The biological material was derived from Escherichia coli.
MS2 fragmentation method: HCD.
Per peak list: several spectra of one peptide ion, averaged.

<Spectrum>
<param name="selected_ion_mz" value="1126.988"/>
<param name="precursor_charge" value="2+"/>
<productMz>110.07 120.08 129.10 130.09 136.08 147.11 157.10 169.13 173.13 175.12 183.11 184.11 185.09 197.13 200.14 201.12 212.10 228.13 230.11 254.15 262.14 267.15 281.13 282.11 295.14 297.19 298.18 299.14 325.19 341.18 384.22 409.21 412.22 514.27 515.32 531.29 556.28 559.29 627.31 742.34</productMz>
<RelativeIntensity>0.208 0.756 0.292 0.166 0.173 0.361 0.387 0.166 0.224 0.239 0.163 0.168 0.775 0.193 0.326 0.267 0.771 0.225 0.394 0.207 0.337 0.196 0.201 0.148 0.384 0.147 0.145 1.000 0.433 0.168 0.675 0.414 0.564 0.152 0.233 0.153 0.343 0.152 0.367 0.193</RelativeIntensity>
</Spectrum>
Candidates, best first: {"SPNIFFADVM[Oxidation]DEEDAFFDK": "99%"}
Chemical formula: C102H141N21O35S
Calculated monoisotopic mass: 2251.9620 Da
Share of listed intensity explained: 76%
Source protein: Aldehyde dehydrogenase B (aldB, P37685)
Protein positions: 273-291
Peaks accounted for: {"Imm-F": 120.08, "y1-H2O": 129.10, "y1-NH3": 130.09, "y1": 147.11, "a2": 157.10, "internal PN-CO": 184.11, "b2": 185.09, "internal NI-CO": 200.14, "internal PN": 212.10, "internal NI": 228.13, "y2": 262.14, "internal FF-CO": 267.15, "b3-H2O": 281.13, "b3-NH3": 282.11, "internal FF": 295.14, "b3": 299.14, "internal PNI": 325.19, "a4": 384.22, "y3": 409.21, "b4": 412.22, "a5": 531.29, "y4": 556.28, "b5": 559.29, "y5": 627.31, "y6": 742.34}